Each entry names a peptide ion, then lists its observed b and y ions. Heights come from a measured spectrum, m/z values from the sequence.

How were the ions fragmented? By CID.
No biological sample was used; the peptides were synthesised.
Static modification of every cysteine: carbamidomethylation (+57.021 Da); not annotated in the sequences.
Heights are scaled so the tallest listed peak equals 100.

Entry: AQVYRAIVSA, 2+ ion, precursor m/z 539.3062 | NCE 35
177.087 23 y2
200.103 15 b2
276.155 19 y3
299.171 10 b3
345.190 1 b6²⁺
389.239 3 y4
390.224 13 y7²⁺
401.732 13 b7²⁺
439.758 10 y8²⁺
451.266 49 b8²⁺
460.277 15 y5
462.235 11 b4
494.782 94 b9²⁺
616.378 3 y6
618.336 9 b5
689.373 8 b6
779.441 16 y7
802.457 57 b7
878.509 30 y8
901.525 100 b8

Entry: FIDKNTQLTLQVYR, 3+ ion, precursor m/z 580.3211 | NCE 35
175.119 3 y1
261.160 18 b2
283.158 4 y4²⁺
338.182 29 y2
339.700 13 y5²⁺
360.190 3 b6²⁺
376.187 7 b3
390.224 13 y6²⁺
424.219 21 b7²⁺
437.251 35 y3
446.766 19 y7²⁺
480.761 20 b8²⁺
504.282 8 b4
510.795 4 y8²⁺
531.285 27 b9²⁺
561.319 22 y9²⁺
565.309 100 y4
587.827 10 b10²⁺
618.325 5 b5
651.856 16 b11²⁺
678.393 41 y5
682.388 9 y11²⁺
701.390 20 b12²⁺
719.372 7 b6
739.902 78 y12²⁺
779.441 41 y6
782.922 14 b13²⁺
796.444 6 y13²⁺
847.431 19 b7
892.525 14 y7
960.515 11 b8
1061.563 6 b9
1174.647 1 b10

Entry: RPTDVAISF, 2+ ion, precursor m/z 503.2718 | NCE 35
166.086 32 y1
253.118 74 y2
254.161 8 b2
285.156 5 b5²⁺
320.674 2 b6²⁺
355.209 4 b3
366.202 7 y3
377.216 13 b7²⁺
420.732 75 b8²⁺
437.239 6 y4
470.236 4 b4
536.308 1 y5
569.304 5 b5
640.341 13 b6
651.335 2 y6
752.383 2 y7
753.425 100 b7
840.457 31 b8

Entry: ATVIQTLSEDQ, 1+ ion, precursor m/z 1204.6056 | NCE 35
385.245 2 b4
478.178 5 y4
513.303 5 b5
591.262 8 y5
614.351 11 b6
692.310 42 y6
727.435 48 b7
814.467 16 b8
820.368 30 y7
933.452 25 y8
943.509 37 b9
1032.521 17 y9
1058.536 100 b10
1133.568 4 y10

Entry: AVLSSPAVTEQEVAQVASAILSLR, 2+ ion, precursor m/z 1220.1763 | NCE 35
375.235 8 y3
458.261 2 b5
488.319 40 y4
555.314 2 b6
601.403 39 y5
626.351 4 b7
672.440 19 y6
678.896 3 y13²⁺
725.419 6 b8
742.925 3 y14²⁺
759.472 72 y7
807.446 2 y15²⁺
826.467 6 b9
830.509 100 y8
857.970 1 y16²⁺
907.505 3 y17²⁺
929.578 49 y9
955.509 7 b10
991.549 55 y19²⁺
1035.066 16 y20²⁺
1057.636 50 y10
1078.582 12 y21²⁺
1083.568 6 b11
1128.674 85 y11
1135.124 28 y22²⁺
1184.658 3 y23²⁺
1227.742 24 y12
1311.679 18 b13
1356.785 22 y13
1382.716 14 b14
1484.843 16 y14
1510.775 12 b15
1609.843 22 b16
1613.886 22 y15
1680.880 14 b17
1714.933 60 y16
1767.912 5 b18
1814.002 10 y17
1838.949 11 b19
1885.039 3 y18
1952.033 14 b20
1982.092 21 y19

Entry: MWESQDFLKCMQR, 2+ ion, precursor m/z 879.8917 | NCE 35
303.178 5 y2
318.127 22 b2
434.218 14 y3
447.170 17 b3
491.752 4 y7²⁺
534.202 8 b4
549.265 6 y8²⁺
583.271 1 b9²⁺
594.249 100 y4
613.294 5 y9²⁺
656.810 72 y10²⁺
662.260 9 b5
663.286 3 b10²⁺
721.332 53 y11²⁺
722.344 92 y5
728.807 2 b11²⁺
777.287 22 b6
792.836 3 b12²⁺
814.371 35 y12²⁺
835.428 46 y6
924.356 7 b7
982.496 92 y7
1037.440 14 b8
1097.523 49 y8
1165.535 6 b9
1225.582 18 y9
1312.614 42 y10
1325.565 7 b10
1441.656 22 y11
1456.606 3 b11
1584.664 8 b12

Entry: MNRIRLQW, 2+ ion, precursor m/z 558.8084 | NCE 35
205.097 33 y1
246.091 8 b2
333.156 8 y2
336.192 40 b5²⁺
392.734 38 b6²⁺
402.192 42 b3
436.267 33 y6²⁺
446.240 6 y3
456.763 100 b7²⁺
493.288 19 y7²⁺
515.276 19 b4
602.341 37 y4
671.377 13 b5
715.425 73 y5
784.461 8 b6
871.526 6 y6
912.520 12 b7

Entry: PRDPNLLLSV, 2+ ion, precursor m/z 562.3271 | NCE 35
205.118 32 y2
254.161 4 b2
318.202 16 y3
347.188 10 b6²⁺
369.188 4 b3
403.730 45 b7²⁺
431.286 10 y4
460.272 83 b8²⁺
503.788 100 b9²⁺
513.801 2 y9²⁺
544.370 13 y5
580.284 6 b5
693.368 33 b6
755.466 3 y7
806.452 85 b7
870.493 2 y8
919.536 80 b8
1006.568 3 b9

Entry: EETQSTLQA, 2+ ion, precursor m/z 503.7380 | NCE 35
218.114 37 y2
259.092 25 b2
331.198 75 y3
360.140 12 b3
432.245 50 y4
488.199 100 b4
519.277 50 y5
575.231 25 b5
647.336 25 y6
676.278 62 b6
748.384 25 y7
789.362 75 b7
877.426 12 y8
917.421 12 b8

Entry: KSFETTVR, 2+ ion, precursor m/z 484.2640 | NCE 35
175.119 4 y1
216.134 5 b2
274.187 3 y2
363.203 2 b3
375.235 4 y3
376.701 2 y6²⁺
420.217 8 y7²⁺
476.283 31 y4
492.245 1 b4
593.293 1 b5
605.325 12 y5
694.341 5 b6
752.394 37 y6
793.409 5 b7
839.426 100 y7

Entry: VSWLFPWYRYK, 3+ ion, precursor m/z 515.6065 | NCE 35
187.108 8 b2
373.187 2 b3
456.740 2 y6²⁺
486.271 3 b4
530.274 16 y7²⁺
586.816 12 y8²⁺
679.856 100 y9²⁺
723.372 36 y10²⁺

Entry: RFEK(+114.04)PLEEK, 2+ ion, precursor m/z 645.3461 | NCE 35
276.155 22 y2
304.177 7 b2
338.182 1 b4²⁺
386.709 17 b5²⁺
405.198 11 y3
429.240 3 y6²⁺
433.219 32 b3
443.251 3 b6²⁺
493.761 3 y7²⁺
507.772 10 b7²⁺
518.282 4 y4
567.295 1 y8²⁺
572.293 21 b8²⁺
615.335 35 y5
675.357 47 b4
772.410 3 b5
857.473 28 y6
885.494 32 b6
986.515 7 y7
1014.537 100 b7
1133.584 4 y8
1143.579 42 b8

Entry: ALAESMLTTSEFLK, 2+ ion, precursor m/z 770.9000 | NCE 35
256.166 3 b3
260.197 3 y2
385.208 11 b4
407.265 14 y3
472.240 5 b5
536.308 28 y4
578.800 1 y10²⁺
603.281 23 b6
623.340 39 y5
643.321 3 y11²⁺
678.839 18 y12²⁺
716.365 38 b7
724.388 49 y6
735.381 3 y13²⁺
817.412 17 b8
825.435 100 y7
918.460 9 b9
938.519 74 y8
1005.492 8 b10
1069.560 27 y9
1134.535 5 b11
1156.592 41 y10
1281.603 9 b12
1285.634 14 y11
1356.672 13 y12
1394.687 18 b13